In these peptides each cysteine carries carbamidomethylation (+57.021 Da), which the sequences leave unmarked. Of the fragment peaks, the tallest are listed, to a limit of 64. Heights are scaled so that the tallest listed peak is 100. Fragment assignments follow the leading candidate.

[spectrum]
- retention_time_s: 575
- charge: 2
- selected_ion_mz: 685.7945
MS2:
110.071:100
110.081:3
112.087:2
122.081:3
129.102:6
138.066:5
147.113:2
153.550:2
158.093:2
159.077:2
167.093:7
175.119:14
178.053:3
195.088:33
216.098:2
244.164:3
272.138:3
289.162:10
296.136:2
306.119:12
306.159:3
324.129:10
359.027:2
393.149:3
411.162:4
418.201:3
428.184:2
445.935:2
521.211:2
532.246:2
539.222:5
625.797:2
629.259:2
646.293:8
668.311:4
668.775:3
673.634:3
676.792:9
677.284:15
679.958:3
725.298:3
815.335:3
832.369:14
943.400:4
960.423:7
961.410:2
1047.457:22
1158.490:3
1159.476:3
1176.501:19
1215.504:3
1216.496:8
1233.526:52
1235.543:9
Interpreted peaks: y1+ +R at 175.119 | y2+ +N at 289.162 | y3+ +E at 418.201 | y4+ +N at 532.246 | y5+ +N at 646.293 | y6+ +W at 832.369 | y7+ +Q at 960.423 | y8+ +S at 1047.457 | y9+ +E at 1176.501 | y10+ +G at 1233.526 | b2+ +HG at 195.088 | b3+ +E at 324.129 | b4+ +S at 411.162 | b5+ +Q at 539.222 | b6+ +W at 725.298 | y1-NH3+ at 158.093 | y2-NH3+ at 272.138 | y5-NH3+ at 629.259 | y6-NH3+ at 815.335 | y7-NH3+ at 943.400 | y9-H2O+ at 1158.490 | y9-NH3+ at 1159.476 | y10-H2O+ at 1215.504 | y10-NH3+ at 1216.496 | b3-H2O+ at 306.119 | b4-H2O+ at 393.149 | b5-H2O+ at 521.211 | a2+ at 167.093 | a3+ at 296.136 | p-H2O++ at 676.792 | p-NH3++ at 677.284 | internal SQ at 216.098 | H immonium at 110.071 | R-NH3 immonium at 112.087
Shortlist:
1. HGESQWNNENR	99%
PTMs: none
Theoretical neutral mass: 1369.5759 Da
Precursor error: -1.1 ppm
Matched intensity: 86%
Cleavages seen: 10 of 10
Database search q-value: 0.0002
Observed mass: 1369.574 Da

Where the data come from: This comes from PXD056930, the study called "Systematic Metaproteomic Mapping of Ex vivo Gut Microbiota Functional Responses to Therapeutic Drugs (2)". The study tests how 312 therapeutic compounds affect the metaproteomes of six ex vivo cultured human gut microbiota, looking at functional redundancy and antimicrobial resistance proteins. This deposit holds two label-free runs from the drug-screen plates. Sample conditions: organism: human gut metagenome; material: feces (ex vivo cultured gut microbiota). Proteins were cut into peptides with trypsin. Spectra were acquired by HCD fragmentation; the instrument was Orbitrap Exploris 480.